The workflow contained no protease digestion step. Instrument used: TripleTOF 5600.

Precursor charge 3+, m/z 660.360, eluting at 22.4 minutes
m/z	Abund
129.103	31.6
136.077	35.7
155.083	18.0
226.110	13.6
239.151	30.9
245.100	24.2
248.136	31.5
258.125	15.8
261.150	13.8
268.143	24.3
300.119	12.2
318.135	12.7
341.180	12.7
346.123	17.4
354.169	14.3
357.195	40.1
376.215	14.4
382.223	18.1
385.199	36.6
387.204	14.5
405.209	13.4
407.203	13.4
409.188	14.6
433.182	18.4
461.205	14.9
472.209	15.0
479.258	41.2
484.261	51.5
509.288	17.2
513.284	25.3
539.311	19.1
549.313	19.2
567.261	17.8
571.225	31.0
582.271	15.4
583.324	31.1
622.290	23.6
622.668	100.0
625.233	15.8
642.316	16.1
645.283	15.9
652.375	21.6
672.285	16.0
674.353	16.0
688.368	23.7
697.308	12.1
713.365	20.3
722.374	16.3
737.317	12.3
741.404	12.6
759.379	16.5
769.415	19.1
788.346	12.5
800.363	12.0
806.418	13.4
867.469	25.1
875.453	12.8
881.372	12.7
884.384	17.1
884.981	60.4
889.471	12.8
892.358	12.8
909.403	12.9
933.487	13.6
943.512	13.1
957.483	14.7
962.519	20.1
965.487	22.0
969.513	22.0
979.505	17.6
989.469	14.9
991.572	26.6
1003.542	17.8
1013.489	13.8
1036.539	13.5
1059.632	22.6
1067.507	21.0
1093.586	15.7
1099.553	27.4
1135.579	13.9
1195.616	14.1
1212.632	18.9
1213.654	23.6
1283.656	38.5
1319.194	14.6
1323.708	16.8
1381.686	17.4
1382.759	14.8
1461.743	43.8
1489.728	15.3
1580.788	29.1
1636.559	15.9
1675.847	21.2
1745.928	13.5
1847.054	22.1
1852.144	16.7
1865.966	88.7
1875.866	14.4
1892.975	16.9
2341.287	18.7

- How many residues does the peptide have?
  Number of residues: 18.

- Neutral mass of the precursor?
  M = (m/z − 1.00728) × 3 = 1978.058 Da.

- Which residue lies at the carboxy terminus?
  It is threonine (T).

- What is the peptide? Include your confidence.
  {"IPGMVVVADKTSELYQKT": 0.99}

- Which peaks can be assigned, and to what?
  y17^3 (622.67), y17 (1865.97), y16^2 (884.98), y11 (1283.66), Imm-Y (136.08), y10 isotope (1213.65), y8 (969.51), y5 (652.38), y9^2 (549.31), y10 (1212.63), y11^2 (642.32), b11-18 (1093.59), y12 (1382.76), y3 (376.22), y10-17 (1195.62), y4-18^2 (261.15), y17^2 (933.49), y13^2 (741.40)